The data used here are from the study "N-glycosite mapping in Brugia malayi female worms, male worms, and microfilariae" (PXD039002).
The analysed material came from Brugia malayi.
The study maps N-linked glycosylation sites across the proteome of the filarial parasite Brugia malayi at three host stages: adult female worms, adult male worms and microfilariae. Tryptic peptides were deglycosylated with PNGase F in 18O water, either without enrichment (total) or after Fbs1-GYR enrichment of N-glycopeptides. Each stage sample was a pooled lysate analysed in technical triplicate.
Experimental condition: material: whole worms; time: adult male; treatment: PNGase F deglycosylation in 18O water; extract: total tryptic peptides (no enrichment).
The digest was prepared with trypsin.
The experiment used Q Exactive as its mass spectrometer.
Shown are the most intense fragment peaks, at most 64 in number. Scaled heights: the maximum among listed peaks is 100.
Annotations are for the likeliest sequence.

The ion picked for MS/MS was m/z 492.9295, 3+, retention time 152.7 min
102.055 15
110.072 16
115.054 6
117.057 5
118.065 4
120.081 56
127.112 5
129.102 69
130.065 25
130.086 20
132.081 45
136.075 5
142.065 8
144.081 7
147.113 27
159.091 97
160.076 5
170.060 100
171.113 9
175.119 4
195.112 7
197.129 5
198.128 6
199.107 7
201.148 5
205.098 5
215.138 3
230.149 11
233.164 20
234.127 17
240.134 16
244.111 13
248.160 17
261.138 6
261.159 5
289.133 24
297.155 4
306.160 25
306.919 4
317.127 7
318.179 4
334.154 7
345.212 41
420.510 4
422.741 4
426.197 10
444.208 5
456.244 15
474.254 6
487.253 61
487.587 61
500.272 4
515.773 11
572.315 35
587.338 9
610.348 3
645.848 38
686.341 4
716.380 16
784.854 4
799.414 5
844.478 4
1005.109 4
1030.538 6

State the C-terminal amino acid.
That is lysine (K).

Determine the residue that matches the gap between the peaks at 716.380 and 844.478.
The step is 128.098; lysine (K) has residue mass 128.095 and matches it.

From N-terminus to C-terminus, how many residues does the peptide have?
Its length is 12 residues.

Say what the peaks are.
imm. W (159.091), y1-H2O (129.102), p-NH3+++ 13C (487.587), p-NH3+++ (487.253), imm. F (120.081), y3 (345.212), y11++ (645.848), y10++ (572.315), y1 (147.113), a2 (306.160), y1-NH3 (130.086), int FL-CO (233.164), y2 (248.160), y6 (716.380), imm. E (102.055), y4-H2O (456.244), y9++ (515.773), y2-H2O (230.149), y5 (587.338), int LG (171.113), int PT (199.107), b2 (334.154), y4 (474.254), y9 (1030.538), int FL (261.159), int GEKE (444.208), y7++ (422.741), int FLG (318.179), y7 (844.478), int EKEI (500.272)

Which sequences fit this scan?
WFLGEKEIEPTK - 0.99

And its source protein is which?
Bm5067, isoform b (Bm5067, A0A1I9G323), residues 55 to 66 (shared; other genes: 1).

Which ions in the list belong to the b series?
b2.

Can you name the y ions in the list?
y1, y2, y3, y4, y5, y6, y7, y9, y10 and y11.

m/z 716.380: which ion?
Peak at m/z 716.380, assigned y6: the last 6 residues (EIEPTK), charge 1+.